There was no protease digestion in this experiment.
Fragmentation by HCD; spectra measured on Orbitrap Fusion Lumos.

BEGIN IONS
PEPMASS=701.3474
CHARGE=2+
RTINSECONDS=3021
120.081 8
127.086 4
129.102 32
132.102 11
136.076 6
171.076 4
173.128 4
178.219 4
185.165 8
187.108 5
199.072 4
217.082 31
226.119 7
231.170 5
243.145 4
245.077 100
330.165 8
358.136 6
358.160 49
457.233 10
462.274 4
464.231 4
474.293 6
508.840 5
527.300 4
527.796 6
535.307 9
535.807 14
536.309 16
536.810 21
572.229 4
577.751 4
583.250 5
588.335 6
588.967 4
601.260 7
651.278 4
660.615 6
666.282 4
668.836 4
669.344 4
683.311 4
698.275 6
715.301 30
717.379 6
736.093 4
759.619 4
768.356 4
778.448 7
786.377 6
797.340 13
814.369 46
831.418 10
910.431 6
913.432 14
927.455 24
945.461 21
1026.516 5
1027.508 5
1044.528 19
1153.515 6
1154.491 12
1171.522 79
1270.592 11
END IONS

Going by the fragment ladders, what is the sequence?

The precursor ion (m/z 701.3474, charge 2+) has a neutral mass of 1400.680 Da.

y series, C-terminal residue first, counted from water plus a proton (19.018):
y1 132.102: +113.084 = L/I
y2 231.170: +99.068 = V
y4 474.293: +243.123 = maybe D + K, or R + S; order not shown
y5 588.335: +114.042 = N
y6 717.379: +129.044 = E
y7 831.418: +114.039 = N
y8 945.461: +114.043 = N
y9 1044.528: +99.067 = V
Between the last y ion and the whole peptide (MH+): 357.16 = a gap, not read here

b series (read from the N-terminus; start 1.007, a proton):
b2 245.077: +244.070 = maybe D + E, or M(+15.99) + P; order not shown
b3 358.160: +113.083 = L/I
b4 457.233: +99.073 = V
b 1171.522: +714.289 = a gap, not read here
b 1270.592: +99.070 = V
MH+ less water exceeds the last b ion by 113.08, corresponding to L/I

So far the sequence reads [gap 244.070]LVNNEN[gap 243.123]VL, with masses in place of the unread parts. L = Leu or Ile.

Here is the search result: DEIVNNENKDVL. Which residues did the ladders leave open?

244.070 Da is DE, whose residues add up to 244.070.
243.123 Da is KD, whose residues add up to 243.122.
The whole peptide comes to 1400.678 Da, against 1400.680 measured.

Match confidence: 0.99
Interpreted peaks:
| m/z | ion |
|---|---|
| 245.077 | b2 |
| 1171.522 | b10 |
| 358.160 | b3 |
| 217.082 | a2 |
| 927.455 | y8-H2O |
| 945.461 | y8 |
| 1044.528 | y9 |
| 1154.491 | b10-NH3 |
| 132.102 | y1 |
| 1270.592 | b11 |
| 831.418 | y7 |
| 457.233 | b4 |
| 330.165 | a3 |
| 588.335 | y5 |
| 474.293 | y4 |
| 358.136 | int. NNE |
| 1153.515 | b10-H2O |
| 717.379 | y6 |
| 231.170 | y2 |
| 1027.508 | y9-NH3 |
| 1026.516 | y9-H2O |
| 464.231 | y8-H2O²⁺ |
| 243.145 | int. NK |
| 577.751 | b10-NH3²⁺ |